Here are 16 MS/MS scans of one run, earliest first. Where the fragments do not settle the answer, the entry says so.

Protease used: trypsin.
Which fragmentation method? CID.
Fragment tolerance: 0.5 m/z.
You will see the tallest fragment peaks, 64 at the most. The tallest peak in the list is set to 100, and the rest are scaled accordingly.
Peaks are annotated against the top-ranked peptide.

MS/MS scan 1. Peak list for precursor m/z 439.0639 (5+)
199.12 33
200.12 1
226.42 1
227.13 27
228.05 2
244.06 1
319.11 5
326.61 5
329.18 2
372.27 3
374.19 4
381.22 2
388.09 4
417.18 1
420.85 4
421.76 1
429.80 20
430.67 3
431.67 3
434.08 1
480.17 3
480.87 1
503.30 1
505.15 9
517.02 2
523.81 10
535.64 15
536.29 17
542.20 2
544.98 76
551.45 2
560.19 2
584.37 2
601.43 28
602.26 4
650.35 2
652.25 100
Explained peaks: y2-NH3 227.13; b10++ 536.29; b6 650.35
ID: VPEVPKKPVPEEKPPVPVPK as its M+1 isotope, long shot, 25%

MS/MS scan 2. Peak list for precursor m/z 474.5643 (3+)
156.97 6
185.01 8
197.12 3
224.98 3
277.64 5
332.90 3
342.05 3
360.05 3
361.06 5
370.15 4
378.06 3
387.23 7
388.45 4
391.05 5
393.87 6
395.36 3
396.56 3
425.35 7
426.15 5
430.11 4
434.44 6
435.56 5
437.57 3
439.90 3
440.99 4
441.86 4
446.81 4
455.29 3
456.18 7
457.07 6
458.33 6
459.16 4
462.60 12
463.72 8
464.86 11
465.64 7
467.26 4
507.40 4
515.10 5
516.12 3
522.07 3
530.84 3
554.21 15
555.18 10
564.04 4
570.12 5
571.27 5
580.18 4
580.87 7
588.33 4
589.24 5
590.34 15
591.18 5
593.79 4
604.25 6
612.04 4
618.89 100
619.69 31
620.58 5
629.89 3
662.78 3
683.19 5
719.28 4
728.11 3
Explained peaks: y4 554.21; y10++ 590.34
ID: ELPAEQAEYCIR, likely, 80%

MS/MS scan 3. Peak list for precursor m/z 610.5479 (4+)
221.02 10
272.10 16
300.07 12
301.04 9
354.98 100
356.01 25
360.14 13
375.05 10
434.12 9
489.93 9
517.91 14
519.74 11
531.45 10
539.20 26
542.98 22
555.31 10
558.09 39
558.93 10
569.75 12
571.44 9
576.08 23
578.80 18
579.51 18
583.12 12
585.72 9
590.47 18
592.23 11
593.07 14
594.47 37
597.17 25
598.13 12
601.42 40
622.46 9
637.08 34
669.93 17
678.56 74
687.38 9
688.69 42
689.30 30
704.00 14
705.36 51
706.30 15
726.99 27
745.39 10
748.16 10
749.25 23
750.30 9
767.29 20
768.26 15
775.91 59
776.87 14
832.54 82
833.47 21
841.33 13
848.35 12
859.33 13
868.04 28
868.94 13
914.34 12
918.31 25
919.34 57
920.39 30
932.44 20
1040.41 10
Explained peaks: y3 360.14; y5 576.08; y6 705.36; y6 M+1 706.30; y13++ 745.39; b13++ 775.91; b14++ 832.54; b15++ 868.04; b16++ 932.44; b18++ 1040.41
ID: IQHELEEAEERADIAESQ(deam)VNK, long shot, 35%; LQHELEEAEERADIAESQ(deam)VNK, long shot, 35%; IQHELEEAEERADIAESQVN(deam)K, long shot, 10%

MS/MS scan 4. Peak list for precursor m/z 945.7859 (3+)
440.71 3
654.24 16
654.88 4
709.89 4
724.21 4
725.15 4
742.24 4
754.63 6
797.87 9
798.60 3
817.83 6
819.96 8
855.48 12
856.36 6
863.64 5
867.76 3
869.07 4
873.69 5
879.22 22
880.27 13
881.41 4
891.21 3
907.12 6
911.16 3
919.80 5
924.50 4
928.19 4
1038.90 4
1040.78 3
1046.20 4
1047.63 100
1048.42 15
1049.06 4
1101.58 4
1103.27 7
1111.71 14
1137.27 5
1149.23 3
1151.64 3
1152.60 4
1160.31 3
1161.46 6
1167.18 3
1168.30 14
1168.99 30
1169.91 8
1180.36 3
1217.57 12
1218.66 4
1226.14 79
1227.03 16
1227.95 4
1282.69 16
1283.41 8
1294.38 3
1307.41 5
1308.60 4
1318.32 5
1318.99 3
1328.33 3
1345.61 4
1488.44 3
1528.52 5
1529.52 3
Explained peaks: y12++ 654.24; b7 742.24; y14++ 754.63; y15++ 819.96; y23+++ 855.48; y24+++ 879.22; y19++ 1047.63; y20++ 1111.71; y21++ 1168.99; y22-NH3++ or y22-H2O++ 1217.57; y22++ 1226.14; y23++ 1282.69; y24++ 1318.32
ID: EAALNN(deam)QPMQVMAEPSNEPAPALFHK, toss-up, 45%; EAALN(deam)NQPMQVMAEPSNEPAPALFHK, long shot, 30%; EAALNNQ(deam)PMQVMAEPSNEPAPALFHK, long shot, 15%

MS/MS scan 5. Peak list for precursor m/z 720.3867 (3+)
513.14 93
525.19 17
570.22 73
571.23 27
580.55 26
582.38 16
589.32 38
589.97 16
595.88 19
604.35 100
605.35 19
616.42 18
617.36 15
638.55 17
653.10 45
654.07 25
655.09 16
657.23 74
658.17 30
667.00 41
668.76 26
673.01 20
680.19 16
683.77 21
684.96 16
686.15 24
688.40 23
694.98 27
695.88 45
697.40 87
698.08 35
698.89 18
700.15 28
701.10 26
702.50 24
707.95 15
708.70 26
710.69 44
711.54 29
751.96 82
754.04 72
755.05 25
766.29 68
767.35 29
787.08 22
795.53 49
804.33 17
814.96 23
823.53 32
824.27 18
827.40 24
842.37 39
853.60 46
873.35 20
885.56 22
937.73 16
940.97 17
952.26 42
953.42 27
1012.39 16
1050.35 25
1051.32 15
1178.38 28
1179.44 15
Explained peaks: y5 513.14; b6 525.19; y6 570.22; y6 M+1 571.23; y13++ 604.35; b8 653.10; b8 M+1 654.07; y7 657.23; y7 M+1 658.17; b15++ 667.00; y14++ 668.76; y15++ 697.40; b17++ 751.96; y16++ 754.04; b9 766.29; b9 M+1 767.35; b18++ 795.53; b19-H2O++ 814.96; y9 827.40; y19++ 853.60; b11 952.26; b11 M+1 953.42
ID: GLP(ox)GIAGALGEP(ox)GPLGISGPP(ox)GAR, likely, 65%

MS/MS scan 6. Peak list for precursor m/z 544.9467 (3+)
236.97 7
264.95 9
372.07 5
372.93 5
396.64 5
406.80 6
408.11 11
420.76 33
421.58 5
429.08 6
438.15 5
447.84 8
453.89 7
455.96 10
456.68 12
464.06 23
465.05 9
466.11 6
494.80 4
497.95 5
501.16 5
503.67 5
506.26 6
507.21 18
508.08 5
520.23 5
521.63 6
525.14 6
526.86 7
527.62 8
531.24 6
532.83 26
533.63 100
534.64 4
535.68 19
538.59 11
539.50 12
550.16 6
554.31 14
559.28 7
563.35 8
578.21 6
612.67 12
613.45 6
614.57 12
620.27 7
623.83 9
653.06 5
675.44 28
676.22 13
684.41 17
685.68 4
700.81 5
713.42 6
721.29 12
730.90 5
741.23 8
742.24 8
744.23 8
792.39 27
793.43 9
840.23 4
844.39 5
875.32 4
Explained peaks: b2 264.95; y7++ 396.64; y3 408.11; b7++ 420.76; b8-H2O++ 447.84; b8++ 456.68; y9++ 503.67; y4 507.21; y4 M+1 508.08; y5 620.27; y6 721.29; b6 742.24; y7 792.39; y7 M+1 793.43
ID: TYFTNN(deam)VATLVFNK, toss-up, 45%; TYFTN(deam)NVATLVFNK, long shot, 35%; TYFTNNVATLVFNK as its M+1 isotope, long shot, 5%

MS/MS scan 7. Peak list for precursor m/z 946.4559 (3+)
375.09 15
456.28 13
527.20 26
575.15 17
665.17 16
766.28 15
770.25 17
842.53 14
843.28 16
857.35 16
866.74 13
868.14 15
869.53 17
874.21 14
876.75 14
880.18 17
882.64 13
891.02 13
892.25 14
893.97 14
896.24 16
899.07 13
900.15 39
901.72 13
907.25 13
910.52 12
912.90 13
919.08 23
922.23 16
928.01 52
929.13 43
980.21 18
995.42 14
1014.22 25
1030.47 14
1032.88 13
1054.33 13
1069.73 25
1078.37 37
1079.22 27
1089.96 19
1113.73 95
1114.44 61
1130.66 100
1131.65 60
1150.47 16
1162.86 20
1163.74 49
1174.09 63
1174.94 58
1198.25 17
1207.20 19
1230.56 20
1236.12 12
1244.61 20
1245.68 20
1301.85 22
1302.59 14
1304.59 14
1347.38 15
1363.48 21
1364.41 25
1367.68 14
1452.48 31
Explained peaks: y5 or b6-NH3 665.17; y6 766.28; y14++ 842.53; y15++ 900.15; y17++ 1014.22; y18++ 1078.37; y19++ 1113.73; b20++ 1150.47; b21-H2O++ 1198.25; b21++ 1207.20; y21++ 1244.61; y22++ 1301.85
ID: AYNYVAQEVDGYHAFQTLTQIYNK as its M+1 isotope, very likely, 90%

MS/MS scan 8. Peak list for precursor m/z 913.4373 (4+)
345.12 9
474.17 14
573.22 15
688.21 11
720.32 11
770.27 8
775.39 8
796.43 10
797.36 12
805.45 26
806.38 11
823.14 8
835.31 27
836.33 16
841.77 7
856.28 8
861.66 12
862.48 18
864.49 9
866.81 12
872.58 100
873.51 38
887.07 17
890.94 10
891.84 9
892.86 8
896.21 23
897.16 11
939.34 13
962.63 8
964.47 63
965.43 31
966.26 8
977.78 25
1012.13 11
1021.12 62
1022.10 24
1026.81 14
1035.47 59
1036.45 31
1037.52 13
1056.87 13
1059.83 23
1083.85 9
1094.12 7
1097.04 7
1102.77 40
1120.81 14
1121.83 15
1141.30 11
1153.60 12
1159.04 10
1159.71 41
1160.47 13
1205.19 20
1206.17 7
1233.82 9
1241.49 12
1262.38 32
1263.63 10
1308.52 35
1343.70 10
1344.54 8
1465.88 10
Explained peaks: y3 345.12; y4 474.17; y5 573.22; y6 720.32; b12++ 770.27; b6 775.39; y21+++ or b13-H2O++ 796.43; b13++ 805.45; y7 835.31; y7 M+1 836.33; b22+++ 841.77; y23+++ 872.58; b23+++ or b15-H2O++ 896.21; b24+++ 939.34; b16++ 962.63; y8 or y17++ 964.47; y18-H2O++ 1012.13; y18++ 1021.12; b8 1035.47; b8 M+1 1036.45; y19++ 1056.87; b18++ 1083.85; y28+++ 1094.12; b28+++ 1102.77; y20++ 1120.81; b29+++ 1121.83; b19++ 1141.30; b20++ 1205.19; b21++ 1233.82; y11 1241.49; b22++ 1262.38; y23++ 1308.52; b23++ 1343.70; b25++ 1465.88
ID: KIEFEQFLPMM(ox)QAISNNKDQGGYEDFVEGLR as its M+1 isotope, likely, 80%

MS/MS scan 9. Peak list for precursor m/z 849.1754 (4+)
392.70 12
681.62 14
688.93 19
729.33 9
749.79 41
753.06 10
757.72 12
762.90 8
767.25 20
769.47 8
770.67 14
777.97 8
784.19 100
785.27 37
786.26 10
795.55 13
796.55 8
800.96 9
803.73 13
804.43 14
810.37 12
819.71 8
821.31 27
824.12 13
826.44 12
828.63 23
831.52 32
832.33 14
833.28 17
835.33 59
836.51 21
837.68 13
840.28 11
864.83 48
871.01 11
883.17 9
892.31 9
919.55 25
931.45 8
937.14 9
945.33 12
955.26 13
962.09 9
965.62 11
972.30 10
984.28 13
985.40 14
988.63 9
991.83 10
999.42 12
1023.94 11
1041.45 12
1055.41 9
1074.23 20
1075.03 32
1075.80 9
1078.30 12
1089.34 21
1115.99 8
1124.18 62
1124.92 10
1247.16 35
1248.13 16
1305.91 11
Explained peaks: y6++ 392.70; b13++ 688.93; b20+++ 749.79; b14++ 770.67; y6 784.19; y6 M+1 785.27; b8-H2O or b21+++ 804.43; y8 984.28; b10-H2O 988.63; b19++ 1075.03; b20++ 1124.18; b22-H2O++ 1247.16; b23++ 1305.91
ID: RVPDGLPSALEQLYLEHNN(deam)VYTVPDSYFR, long shot, 25%; RVPDGLPSALEQLYLEHN(deam)NVYTVPDSYFR, long shot, 20%; RVPDGLPSALEQ(deam)LYLEHNNVYTVPDSYFR, long shot, 15%; R(cit)VPDGLPSALEQLYLEHNNVYTVPDSYFR, long shot, 5%

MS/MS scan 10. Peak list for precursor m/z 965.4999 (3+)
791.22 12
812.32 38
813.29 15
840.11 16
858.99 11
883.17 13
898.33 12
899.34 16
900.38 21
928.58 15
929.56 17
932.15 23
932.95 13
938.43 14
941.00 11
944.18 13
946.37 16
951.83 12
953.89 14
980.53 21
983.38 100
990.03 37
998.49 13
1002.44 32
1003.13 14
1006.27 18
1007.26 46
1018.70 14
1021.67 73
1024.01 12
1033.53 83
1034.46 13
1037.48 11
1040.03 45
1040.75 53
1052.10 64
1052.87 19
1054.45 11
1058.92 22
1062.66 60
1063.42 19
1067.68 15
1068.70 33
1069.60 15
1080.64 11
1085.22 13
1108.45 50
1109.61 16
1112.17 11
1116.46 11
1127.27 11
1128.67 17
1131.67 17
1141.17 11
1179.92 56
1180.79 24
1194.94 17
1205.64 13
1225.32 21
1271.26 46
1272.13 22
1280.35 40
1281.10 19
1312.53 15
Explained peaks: y8 938.43; y19++ 1052.10; y9 1067.68; y20++ 1108.45; y22++ 1205.64
ID: TVVALGHLAAAC(cam)STDLFVELADHLVDR as its M+1 isotope, toss-up, 50%

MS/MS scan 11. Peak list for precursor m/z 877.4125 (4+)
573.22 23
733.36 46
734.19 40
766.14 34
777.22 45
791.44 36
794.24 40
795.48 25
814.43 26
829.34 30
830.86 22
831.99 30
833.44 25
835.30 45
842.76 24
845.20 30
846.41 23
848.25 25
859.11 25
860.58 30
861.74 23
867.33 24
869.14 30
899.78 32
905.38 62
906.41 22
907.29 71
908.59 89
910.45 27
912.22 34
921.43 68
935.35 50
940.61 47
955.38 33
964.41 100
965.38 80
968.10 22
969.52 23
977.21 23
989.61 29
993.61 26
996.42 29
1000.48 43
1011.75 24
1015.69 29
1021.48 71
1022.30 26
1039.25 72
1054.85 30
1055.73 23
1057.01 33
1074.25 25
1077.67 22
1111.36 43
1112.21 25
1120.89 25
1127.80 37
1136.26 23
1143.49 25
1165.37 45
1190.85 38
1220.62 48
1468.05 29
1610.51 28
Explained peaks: y5 573.22; b6-NH3 777.22; y21+++ 791.44; b6 794.24; b14++ 833.44; y7 835.30; y23+++ 867.33; y24+++ 905.38; b7 907.29; y16++ 921.43; y8 964.41; b17++ 1011.75; y18++ 1021.48; y19++ 1057.01; y20++ 1120.89; b21++ 1190.85; b25++ 1468.05; b28++ 1610.51
ID: IEFEQFLPMMQAISNN(deam)KDQGGYEDFVEGLR, long shot, 35%; IEFEQFLPMMQAISN(deam)NKDQGGYEDFVEGLR, long shot, 35%; IEFEQFLPMMQAISNNKDQ(deam)GGYEDFVEGLR, long shot, 25%

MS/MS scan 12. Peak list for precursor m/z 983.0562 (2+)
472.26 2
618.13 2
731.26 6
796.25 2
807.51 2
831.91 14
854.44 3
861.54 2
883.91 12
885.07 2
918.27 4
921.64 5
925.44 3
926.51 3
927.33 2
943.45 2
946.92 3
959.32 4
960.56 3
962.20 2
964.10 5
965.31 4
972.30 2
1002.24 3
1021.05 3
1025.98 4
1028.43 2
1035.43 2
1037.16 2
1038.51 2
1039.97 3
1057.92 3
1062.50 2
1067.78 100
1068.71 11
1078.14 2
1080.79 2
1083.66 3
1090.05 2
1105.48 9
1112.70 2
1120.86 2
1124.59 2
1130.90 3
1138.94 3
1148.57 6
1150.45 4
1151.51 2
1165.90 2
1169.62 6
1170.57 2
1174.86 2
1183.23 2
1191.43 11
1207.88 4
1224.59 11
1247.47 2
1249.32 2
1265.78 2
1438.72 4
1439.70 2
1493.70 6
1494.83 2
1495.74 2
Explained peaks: b4 472.26; b7 796.25; y8 854.44; y9 925.44; y10 1038.51; y11 1169.62; y11 M+1 1170.57; b11-NH3 1191.43
ID: IN(deam)QDPQVMLAPLISIALK, long shot, 30%; INQ(deam)DPQVMLAPLISIALK, long shot, 20%

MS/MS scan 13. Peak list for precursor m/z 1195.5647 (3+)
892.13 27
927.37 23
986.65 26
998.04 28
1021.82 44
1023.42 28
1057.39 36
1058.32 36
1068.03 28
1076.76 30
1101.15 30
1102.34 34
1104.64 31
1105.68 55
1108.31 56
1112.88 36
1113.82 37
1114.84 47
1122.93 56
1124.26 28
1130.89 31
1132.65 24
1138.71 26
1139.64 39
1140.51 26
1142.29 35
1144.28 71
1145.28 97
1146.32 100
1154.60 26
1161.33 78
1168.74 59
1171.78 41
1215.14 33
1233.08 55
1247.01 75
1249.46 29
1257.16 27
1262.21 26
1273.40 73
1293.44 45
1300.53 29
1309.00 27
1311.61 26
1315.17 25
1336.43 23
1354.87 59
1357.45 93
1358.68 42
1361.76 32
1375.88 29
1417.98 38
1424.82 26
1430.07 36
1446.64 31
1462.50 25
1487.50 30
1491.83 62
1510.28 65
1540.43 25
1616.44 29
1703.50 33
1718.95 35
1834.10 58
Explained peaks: b21++ 1113.82; y21++ 1146.32; y32+++ 1171.78; b12 or b24++ 1293.44; y12 1357.45; b28++ 1510.28
ID: AMEDAHLDAILILGEAFASEEPFDFGTQSTTEK as its M+1 isotope, likely, 65%

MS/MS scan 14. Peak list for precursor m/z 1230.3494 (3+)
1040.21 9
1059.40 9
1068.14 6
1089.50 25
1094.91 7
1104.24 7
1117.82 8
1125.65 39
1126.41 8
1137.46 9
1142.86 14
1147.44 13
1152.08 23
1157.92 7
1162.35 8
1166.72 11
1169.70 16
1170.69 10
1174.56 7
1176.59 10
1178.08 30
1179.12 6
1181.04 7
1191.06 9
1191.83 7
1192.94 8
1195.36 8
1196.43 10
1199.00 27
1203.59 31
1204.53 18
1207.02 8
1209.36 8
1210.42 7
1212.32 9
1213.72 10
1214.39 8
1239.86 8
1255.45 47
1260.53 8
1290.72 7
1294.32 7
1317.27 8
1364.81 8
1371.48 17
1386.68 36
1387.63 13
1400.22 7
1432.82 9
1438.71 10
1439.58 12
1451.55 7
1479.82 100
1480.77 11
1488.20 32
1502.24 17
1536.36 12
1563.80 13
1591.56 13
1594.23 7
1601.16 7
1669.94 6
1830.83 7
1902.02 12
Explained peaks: y21++ 1125.65; b20++ 1152.08; b10 1169.70; b10 M+1 1170.69; y32+++ 1192.94; y23++ 1260.53; y24++ 1317.27; b25++ 1371.48; y13 1386.68; y13 M+1 1387.63; b12 or y14-H2O 1439.58; y27++ 1479.82; b27++ 1502.24; y28++ 1536.36; y29++ 1601.16
ID: LFVEEIPVEIIR(cit)PPQDILEAPGADVIFLAELNK, long shot, 10%; LFVEEIPVEIIRPPQDILEAPGADVIFLAELNK as its M+1 isotope, long shot, 10%; LFVEEIPVEIIRPPQ(deam)DILEAPGADVIFLAELNK, long shot, 10%; LFVEEIPVEIIRPPQDILEAPGADVIFLAELN(deam)K, long shot, 5%

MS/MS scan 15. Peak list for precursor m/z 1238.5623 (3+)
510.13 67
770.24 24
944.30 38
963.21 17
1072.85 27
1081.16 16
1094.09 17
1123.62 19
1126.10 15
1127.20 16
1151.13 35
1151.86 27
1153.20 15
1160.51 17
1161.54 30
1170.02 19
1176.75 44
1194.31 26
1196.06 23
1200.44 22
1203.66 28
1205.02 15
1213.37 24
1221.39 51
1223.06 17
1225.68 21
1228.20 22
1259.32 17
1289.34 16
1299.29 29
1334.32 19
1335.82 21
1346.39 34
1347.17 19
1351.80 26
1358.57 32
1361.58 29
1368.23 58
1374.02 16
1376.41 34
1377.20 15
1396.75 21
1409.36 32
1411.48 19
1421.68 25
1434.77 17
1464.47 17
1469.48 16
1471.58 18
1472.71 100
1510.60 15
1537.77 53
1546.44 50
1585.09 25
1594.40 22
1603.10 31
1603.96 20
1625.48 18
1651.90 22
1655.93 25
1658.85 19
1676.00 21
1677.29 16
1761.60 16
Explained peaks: y4 510.13; y6 770.24; b9-H2O 944.30; y9 1160.51; b24++ 1213.37; y22-H2O++ 1223.06; y10 1289.34; y11 1346.39; y25++ 1376.41; b28++ 1472.71; y13 1546.44; b30++ 1603.10; b31++ 1676.00
ID: FMLN(deam)GALTIGTMDGANVEMAEEAGEENFFIFGMR, toss-up, 55%; FMLNGALTIGTMDGAN(deam)VEMAEEAGEENFFIFGMR, long shot, 10%

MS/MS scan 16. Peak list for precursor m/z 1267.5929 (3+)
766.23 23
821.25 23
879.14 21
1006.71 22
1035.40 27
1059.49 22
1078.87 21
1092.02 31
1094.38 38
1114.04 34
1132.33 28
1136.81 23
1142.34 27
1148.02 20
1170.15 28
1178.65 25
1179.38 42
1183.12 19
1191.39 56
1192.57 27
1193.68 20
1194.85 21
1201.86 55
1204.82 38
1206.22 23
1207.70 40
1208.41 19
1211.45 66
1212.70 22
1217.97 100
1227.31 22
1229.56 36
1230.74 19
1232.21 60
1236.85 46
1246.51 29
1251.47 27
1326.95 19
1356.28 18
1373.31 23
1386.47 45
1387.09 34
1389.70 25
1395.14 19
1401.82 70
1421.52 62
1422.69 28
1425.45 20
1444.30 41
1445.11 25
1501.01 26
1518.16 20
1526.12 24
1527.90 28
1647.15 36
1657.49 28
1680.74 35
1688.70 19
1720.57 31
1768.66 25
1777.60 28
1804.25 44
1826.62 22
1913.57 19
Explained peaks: b15++ 821.25; y9 1142.34; b21-H2O++ 1170.15; b21++ 1179.38; b22++ 1207.70; b23++ 1251.47; b26++ 1386.47; b27++ 1444.30; b28++ 1518.16; b14 or y27-H2O++ 1527.90; b30++ 1647.15; y15 1688.70; b31++ 1720.57; b33++ or y33-H2O++ 1826.62
ID: MLGQTPTKEELDAIIEEVDEDGSGTIDFEEFLVM, very likely, 90%